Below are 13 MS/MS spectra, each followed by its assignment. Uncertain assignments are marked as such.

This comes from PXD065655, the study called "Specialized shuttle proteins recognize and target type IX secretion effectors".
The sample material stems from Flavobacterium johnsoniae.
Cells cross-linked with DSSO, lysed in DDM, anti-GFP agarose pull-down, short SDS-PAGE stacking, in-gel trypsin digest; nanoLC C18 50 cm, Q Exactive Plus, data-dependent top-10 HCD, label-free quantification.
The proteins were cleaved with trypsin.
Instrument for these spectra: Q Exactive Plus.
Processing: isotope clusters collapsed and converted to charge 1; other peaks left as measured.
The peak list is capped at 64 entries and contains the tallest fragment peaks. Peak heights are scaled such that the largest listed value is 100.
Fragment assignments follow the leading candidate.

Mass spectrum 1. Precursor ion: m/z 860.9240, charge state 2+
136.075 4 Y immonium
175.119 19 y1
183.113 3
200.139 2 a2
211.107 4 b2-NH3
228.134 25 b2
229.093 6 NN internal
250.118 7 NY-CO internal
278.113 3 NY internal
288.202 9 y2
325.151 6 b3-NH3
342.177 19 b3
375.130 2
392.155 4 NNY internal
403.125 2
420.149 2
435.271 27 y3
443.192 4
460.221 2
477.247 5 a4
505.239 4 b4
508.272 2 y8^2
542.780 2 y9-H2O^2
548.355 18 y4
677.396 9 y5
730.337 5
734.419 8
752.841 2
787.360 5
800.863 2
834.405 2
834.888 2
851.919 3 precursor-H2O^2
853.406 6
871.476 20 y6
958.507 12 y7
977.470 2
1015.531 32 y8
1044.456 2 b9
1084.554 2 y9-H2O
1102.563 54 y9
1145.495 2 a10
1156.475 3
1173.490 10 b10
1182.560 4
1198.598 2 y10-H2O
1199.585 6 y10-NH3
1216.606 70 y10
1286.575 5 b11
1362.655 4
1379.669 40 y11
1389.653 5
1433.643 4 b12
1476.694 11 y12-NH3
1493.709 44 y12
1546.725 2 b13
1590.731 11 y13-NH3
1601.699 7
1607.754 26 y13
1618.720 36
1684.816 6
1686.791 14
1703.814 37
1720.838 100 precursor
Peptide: LNNYNSGSH(+57.02)EIFLR - 0.65; LNNYNSGSHE(+57.02)IFLR - 0.10
The fragments leave the site open.
Observed mass: 1719.833 Da

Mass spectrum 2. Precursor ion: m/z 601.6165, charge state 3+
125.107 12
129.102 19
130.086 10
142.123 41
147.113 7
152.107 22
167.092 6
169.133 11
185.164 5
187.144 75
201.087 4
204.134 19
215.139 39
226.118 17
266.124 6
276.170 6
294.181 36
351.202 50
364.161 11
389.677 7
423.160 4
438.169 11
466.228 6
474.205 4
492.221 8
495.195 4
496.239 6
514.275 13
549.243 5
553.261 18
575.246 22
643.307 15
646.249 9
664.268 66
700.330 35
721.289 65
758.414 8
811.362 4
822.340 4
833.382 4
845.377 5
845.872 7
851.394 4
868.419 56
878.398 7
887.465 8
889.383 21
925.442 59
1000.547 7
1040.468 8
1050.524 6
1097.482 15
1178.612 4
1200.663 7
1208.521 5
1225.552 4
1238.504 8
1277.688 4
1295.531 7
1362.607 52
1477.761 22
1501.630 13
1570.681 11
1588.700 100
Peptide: no confident match
Observed mass: 1801.828 Da

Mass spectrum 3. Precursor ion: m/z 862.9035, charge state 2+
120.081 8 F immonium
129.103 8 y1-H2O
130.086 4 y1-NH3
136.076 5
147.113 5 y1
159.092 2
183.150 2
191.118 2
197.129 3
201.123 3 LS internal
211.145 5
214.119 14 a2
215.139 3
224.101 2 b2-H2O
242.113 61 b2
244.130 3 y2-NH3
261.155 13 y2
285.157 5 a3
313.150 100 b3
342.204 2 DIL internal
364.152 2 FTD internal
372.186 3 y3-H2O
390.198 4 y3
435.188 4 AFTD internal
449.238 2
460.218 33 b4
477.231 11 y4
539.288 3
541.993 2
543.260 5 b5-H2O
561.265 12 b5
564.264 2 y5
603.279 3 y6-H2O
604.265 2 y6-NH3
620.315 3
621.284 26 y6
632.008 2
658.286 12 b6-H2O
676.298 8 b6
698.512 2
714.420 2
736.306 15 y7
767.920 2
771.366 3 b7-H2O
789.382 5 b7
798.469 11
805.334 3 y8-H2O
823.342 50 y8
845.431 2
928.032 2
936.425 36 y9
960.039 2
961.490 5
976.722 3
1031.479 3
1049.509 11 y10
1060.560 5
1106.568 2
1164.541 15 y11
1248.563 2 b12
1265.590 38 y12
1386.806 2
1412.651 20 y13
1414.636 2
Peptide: (+27.99)-NVAFTDILSDGSSENK - 0.90
Monoisotopic mass: 1723.7901 Da | Explained intensity: 87% | Observed mass: 1723.792 Da

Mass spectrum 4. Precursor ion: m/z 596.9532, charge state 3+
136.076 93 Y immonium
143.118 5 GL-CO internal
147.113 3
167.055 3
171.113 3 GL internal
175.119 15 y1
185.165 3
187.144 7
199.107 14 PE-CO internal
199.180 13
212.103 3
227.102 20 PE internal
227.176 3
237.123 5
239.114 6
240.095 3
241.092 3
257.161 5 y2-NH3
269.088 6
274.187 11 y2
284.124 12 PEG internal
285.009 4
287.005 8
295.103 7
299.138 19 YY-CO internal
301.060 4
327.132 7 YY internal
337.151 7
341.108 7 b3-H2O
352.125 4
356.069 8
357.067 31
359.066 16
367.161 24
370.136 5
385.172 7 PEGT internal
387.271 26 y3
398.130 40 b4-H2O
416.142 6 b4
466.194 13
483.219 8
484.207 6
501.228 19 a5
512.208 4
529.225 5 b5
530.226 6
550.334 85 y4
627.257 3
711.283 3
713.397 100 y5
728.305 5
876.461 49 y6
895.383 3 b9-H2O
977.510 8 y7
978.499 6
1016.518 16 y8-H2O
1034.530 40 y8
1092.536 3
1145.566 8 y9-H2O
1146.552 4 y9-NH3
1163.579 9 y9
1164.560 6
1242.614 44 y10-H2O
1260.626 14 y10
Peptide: (+27.99)-ESNGLPEGTYYYIVR - 0.50; ES(+27.99)NGLPEGTYYYIVR - 0.35
The fragments leave the site open.
Protein: Conserved repeat domain protein (Fjoh_3952, A5FCV7) | Taxon: Flavobacterium johnsoniae | Observed mass: 1787.838 Da

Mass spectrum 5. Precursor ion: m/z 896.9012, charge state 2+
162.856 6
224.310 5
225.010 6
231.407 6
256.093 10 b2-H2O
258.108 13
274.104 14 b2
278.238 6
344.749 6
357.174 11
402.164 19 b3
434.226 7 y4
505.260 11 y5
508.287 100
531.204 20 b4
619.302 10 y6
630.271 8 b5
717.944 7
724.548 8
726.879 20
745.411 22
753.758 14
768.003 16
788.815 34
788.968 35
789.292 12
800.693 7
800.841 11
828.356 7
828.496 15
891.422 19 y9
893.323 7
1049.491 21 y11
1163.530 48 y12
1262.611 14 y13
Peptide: (+57.02)-SEQEVNSASNANAGTEK - 0.45; SE(+57.02)QEVNSASNANAGTEK - 0.30
The fragments leave the site open.
Observed mass: 1791.788 Da

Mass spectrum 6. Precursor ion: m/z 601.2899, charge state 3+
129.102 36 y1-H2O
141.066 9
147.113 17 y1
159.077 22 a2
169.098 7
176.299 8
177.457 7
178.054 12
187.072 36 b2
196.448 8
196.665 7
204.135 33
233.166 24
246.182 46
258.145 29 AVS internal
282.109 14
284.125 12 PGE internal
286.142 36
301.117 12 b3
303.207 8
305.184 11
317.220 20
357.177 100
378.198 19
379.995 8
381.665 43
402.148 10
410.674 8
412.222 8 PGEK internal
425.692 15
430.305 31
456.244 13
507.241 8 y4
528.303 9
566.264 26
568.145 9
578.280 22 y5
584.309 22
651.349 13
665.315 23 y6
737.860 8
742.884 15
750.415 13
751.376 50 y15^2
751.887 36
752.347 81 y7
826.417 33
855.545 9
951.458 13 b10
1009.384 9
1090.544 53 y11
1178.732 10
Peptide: GENPGEKPAAVSSAE(+57.02)SSK - 0.35
Observed mass: 1800.848 Da

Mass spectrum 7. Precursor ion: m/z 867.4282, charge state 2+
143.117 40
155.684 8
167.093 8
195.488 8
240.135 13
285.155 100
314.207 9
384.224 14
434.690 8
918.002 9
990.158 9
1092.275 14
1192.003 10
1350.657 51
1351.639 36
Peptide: no peptide assigned
Observed mass: 1732.842 Da

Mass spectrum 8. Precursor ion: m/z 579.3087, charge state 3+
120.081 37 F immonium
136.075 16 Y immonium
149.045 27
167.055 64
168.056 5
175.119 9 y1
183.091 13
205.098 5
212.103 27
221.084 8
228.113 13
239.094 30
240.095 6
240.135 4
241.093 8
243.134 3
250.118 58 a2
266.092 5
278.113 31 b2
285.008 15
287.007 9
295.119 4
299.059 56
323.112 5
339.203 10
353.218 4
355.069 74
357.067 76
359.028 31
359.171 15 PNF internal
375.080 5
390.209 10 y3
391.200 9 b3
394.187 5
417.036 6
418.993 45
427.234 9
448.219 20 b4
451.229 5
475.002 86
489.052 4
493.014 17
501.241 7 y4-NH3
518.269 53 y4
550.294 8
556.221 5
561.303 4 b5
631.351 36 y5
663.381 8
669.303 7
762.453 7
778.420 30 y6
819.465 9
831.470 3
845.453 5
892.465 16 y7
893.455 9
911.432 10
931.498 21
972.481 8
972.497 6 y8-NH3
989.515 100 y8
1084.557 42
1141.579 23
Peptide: (+57.02)-GYIGLSVPNFIQTNR - 0.75
Observed mass: 1734.904 Da

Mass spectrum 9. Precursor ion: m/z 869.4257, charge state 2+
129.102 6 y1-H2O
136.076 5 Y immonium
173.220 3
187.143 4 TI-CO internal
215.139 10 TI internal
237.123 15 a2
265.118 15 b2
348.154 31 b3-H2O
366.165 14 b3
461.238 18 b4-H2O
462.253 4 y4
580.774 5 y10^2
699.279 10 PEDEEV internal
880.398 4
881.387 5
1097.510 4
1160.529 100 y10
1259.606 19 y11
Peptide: TYTIVPEDEEVTVS(+27.99)K - 0.30; TYTIVPEDEEVT(+27.99)VSK - 0.10
The fragments leave the site open.
Observed mass: 1736.837 Da

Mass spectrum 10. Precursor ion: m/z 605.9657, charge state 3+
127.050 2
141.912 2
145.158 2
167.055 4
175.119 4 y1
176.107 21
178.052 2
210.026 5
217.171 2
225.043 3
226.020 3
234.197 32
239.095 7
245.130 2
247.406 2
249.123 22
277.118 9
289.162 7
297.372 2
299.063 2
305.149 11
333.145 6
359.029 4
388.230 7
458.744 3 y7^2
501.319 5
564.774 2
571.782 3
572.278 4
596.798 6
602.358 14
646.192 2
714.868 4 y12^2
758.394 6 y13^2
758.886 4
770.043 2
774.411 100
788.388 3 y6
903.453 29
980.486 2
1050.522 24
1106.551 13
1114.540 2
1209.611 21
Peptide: GDQSDNVALKD(+57.02)NDVIR - 0.20; GDQSDNVALKDND(+57.02)VIR - 0.20
The fragments leave the site open.
Observed mass: 1814.875 Da

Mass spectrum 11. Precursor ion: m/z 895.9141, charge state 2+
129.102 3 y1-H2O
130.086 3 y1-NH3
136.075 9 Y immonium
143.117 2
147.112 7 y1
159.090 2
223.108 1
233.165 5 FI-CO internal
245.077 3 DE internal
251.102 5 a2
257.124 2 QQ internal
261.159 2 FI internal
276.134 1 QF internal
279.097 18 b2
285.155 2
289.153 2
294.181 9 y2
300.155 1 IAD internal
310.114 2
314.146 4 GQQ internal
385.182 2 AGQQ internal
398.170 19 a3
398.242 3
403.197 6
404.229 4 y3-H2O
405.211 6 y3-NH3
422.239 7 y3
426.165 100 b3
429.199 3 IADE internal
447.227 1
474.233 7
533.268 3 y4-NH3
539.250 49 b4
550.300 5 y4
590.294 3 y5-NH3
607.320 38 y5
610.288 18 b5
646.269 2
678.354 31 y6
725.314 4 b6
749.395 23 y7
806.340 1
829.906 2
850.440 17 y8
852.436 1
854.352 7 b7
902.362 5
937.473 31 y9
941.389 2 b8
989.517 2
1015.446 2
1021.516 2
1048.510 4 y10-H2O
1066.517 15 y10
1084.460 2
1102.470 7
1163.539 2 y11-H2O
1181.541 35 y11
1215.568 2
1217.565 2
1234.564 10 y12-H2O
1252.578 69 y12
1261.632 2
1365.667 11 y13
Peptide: (+27.99)-SYFIADESTAAGQQFK - 0.85; S(+27.99)YFIADESTAAGQQFK - 0.05
The fragments leave the site open.
Monoisotopic mass: 1789.8159 Da | Explained intensity: 91% | Protein: Copper-binding protein MbnP-like domain-containing protein (SAMN05444388_102587, A0A1M5JL08) | Taxon: Flavobacterium johnsoniae | Observed mass: 1789.814 Da

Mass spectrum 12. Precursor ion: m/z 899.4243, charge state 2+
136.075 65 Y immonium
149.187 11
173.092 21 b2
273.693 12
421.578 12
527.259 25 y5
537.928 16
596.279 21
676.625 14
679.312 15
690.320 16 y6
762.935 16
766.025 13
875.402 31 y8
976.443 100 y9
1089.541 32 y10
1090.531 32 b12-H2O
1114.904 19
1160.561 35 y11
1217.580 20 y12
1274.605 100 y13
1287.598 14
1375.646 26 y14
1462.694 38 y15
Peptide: TAYSTGGAITNAYTN(-17.03)GPR - 0.70
Observed mass: 1796.834 Da

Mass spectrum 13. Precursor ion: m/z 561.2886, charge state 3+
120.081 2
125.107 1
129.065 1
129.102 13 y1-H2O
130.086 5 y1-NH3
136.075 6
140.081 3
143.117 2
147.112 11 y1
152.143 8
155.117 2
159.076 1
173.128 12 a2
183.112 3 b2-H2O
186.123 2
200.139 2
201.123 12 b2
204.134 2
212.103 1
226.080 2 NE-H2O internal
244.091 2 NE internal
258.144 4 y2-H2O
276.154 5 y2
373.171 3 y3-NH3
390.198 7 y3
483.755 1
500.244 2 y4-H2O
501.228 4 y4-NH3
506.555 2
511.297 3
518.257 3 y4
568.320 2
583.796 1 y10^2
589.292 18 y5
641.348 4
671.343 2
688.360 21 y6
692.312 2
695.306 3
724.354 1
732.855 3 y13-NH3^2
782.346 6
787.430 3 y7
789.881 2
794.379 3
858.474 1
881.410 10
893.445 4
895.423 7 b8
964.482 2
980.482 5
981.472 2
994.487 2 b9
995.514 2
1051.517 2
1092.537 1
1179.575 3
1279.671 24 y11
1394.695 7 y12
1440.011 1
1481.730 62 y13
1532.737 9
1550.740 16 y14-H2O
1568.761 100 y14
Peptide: LSSDLH(+57.02)NAVVAQNEK - 0.65; LSSD(+57.02)LHNAVVAQNEK - 0.05
The fragments leave the site open.
Observed mass: 1680.844 Da